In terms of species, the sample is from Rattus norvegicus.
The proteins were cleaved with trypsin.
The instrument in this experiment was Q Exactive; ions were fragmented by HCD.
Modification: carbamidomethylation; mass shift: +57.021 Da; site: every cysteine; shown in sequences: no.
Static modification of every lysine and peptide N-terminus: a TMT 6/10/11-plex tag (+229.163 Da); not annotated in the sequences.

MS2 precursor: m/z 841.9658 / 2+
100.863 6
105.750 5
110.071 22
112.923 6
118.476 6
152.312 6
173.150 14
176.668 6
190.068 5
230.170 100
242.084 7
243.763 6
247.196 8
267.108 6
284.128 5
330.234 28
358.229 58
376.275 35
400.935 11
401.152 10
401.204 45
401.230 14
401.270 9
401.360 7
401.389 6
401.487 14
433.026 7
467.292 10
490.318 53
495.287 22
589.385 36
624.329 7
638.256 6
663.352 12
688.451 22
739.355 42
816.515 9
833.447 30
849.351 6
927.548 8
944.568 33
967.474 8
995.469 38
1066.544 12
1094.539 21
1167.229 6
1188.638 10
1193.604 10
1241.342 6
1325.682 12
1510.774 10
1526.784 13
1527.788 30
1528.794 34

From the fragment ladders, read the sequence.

A neutral mass of 1681.917 Da follows from the precursor at m/z 841.9658 with charge 2+.

From the C-terminus, the y series, with water plus one proton (19.018) as its origin:
y1 376.275: +357.257 = K(+229.16)
y2 490.318: +114.043 = N
y3 589.385: +99.067 = V
y4 688.451: +99.066 = V
y5 816.515: +128.064 = Q
y6 944.568: +128.053 = Q
y8 1188.638: +244.070 = a mass that would fit D + E, or M(+15.99) + P
What is left from the last y ion to MH+: 494.29 = a mass that would fit H + Q, after taking off the terminal +229.16

For the b series, read from the N-terminus and start from a proton (1.007):
b1 358.229: +357.222 = Q with the terminal +229.16
b2 495.287: +137.058 = H
b3 624.329: +129.042 = E
b4 739.355: +115.026 = D
b6 995.469: +256.114 = maybe Q + Q
b7 1094.539: +99.070 = V
b8 1193.604: +99.065 = V
Remainder from the last b ion to MH+ minus water: 471.31 = a mass that would fit K(+229.16) + N

QHEDQQVVNK, calculated mass 1681.915 Da, is the peptide that was matched.

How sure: almost certain, 99%
Assignments:
110.07: imm(H)
230.17: whole tag
267.11: HE internal
330.23: a1
358.23: b1
376.28: y1
467.29: a2
490.32: y2
495.29: b2
589.39: y3
624.33: b3
663.35: y9^2
688.45: y4
739.36: b4
816.52: y5
833.45: prec-NH3^2
927.55: y6-NH3
944.57: y6
967.47: a6
995.47: b6
1066.54: a7
1094.54: b7
1188.64: y8
1193.60: b8